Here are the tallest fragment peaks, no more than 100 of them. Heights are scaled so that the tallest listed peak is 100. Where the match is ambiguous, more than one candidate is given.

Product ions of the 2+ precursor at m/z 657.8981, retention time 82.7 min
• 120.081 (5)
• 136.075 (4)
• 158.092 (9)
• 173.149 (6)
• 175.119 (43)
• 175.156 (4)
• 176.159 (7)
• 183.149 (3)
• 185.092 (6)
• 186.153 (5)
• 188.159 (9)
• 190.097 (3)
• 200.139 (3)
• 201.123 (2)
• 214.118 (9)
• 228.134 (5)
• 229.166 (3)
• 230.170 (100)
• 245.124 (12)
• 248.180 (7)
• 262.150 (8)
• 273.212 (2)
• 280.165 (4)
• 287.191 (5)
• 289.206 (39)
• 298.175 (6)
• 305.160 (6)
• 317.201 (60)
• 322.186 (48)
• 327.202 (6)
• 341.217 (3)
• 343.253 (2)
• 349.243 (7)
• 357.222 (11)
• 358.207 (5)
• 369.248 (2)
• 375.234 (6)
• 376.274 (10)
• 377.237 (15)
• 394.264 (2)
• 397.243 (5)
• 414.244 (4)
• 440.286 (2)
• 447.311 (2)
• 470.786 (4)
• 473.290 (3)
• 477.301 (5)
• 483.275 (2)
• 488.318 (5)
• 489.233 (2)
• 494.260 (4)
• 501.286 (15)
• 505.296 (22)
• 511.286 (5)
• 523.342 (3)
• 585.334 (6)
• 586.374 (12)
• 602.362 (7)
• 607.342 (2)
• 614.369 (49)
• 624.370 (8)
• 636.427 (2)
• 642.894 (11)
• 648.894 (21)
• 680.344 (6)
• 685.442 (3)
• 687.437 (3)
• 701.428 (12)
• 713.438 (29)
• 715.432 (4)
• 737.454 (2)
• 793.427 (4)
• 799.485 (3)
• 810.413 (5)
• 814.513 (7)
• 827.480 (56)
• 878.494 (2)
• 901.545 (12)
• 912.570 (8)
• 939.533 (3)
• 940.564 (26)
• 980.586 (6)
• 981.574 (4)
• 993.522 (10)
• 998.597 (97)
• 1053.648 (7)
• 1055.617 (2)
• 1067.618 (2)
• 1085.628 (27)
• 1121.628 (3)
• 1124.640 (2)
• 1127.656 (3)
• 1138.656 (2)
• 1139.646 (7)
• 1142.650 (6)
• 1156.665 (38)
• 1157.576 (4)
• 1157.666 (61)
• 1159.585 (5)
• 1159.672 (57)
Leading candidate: [TMT6plex]-SPSIVNLISR
Probability correct: 99%
Modified residues: a TMT 6/10/11-plex tag on the N-terminus | Molecular formula: C55[13C]4H104N15[15N]O17 | Precursor mass error: -4.1 ppm | Matched intensity: 61% | Cleavages seen: 9 of 9 | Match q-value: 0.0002 | Neutral mass: 1313.782 Da | Residues the ladder does not order: none
Annotated peaks:
158.092 y(1)-NH3
175.119 y(1)
185.092 internal PS
200.139 internal NL-CO
201.123 internal SI
214.118 internal VN
228.134 internal NL
230.170 tag ion
245.124 y(2)-NH3
262.150 y(2)
280.165 internal PSI-H2O
289.206 a(1)
298.175 internal PSI
317.201 b(1)
327.202 internal IVN
341.217 internal NLI
357.222 y(3)-H2O
358.207 y(3)-NH3
375.234 y(3)
397.243 internal PSIV
440.286 internal IVNL
473.290 a(3)
483.275 b(3)-H2O
488.318 y(4)
501.286 b(3)
511.286 internal PSIVN
585.334 y(5)-NH3
586.374 a(4)
602.362 y(5)
614.369 b(4)
624.370 internal PSIVNL
648.894 parent-H2O 2+
685.442 a(5)
701.428 y(6)
713.438 b(5)
799.485 a(6)
814.513 y(7)
827.480 b(6)
901.545 y(8)
912.570 a(7)
940.564 b(7)
980.586 y(9)-H2O
981.574 y(9)-NH3
998.597 y(9)
1053.648 b(8)

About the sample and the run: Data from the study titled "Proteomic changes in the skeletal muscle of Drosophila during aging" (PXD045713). Sample species: Drosophila melanogaster. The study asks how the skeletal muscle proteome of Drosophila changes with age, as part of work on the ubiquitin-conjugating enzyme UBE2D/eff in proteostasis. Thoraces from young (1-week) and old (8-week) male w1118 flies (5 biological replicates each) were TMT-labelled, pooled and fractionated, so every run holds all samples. Conditions of this sample: run type: fraction series; strain: w1118; material: thorax (skeletal muscle), male; mixed conditions: age 1 week and 8 weeks; fraction: 5. Protease: trypsin. Recorded with HCD fragmentation (instrument: Orbitrap Fusion).